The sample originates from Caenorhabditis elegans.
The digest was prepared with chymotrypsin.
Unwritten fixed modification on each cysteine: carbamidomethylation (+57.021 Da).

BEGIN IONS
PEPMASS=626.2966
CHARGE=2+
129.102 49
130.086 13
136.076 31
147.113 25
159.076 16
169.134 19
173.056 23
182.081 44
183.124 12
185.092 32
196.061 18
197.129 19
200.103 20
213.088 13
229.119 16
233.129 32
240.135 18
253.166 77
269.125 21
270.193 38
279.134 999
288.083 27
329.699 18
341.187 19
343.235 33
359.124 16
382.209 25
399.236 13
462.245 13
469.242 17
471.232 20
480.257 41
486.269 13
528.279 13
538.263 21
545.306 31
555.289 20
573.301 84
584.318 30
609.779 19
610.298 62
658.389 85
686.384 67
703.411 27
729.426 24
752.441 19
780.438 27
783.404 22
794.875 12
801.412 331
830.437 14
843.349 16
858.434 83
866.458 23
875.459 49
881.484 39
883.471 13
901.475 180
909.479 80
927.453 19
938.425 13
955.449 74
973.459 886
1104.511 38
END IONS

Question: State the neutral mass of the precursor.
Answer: The expression (m/z − 1.00728) × 2 evaluates to 1250.579 Da.

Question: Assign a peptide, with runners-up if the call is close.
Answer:
1. IRESSIDGDPY (99%)

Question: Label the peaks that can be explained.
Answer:
y1	182.081
y2	279.134
b2	270.193
b3	399.236
b4	486.269
b5	573.301
b6	686.384
b7	801.412
b8	858.434
b9	973.459
b2-NH3	253.166
b3-NH3	382.209
b4-NH3	469.242
b5-H2O	555.289
b7-H2O	783.404
b9-H2O	955.449
a5	545.306
a6	658.389
a8	830.437
internal DG	173.056
internal DP-CO	185.092
internal DP	213.088
internal ID	229.119
internal DGD	288.083
immonium Y	136.076

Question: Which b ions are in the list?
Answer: b2, b3, b4, b5, b6, b7, b8 and b9.

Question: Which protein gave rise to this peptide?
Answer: LEM protein 2 (lem-2, Q9XTB5), residues 425 to 435.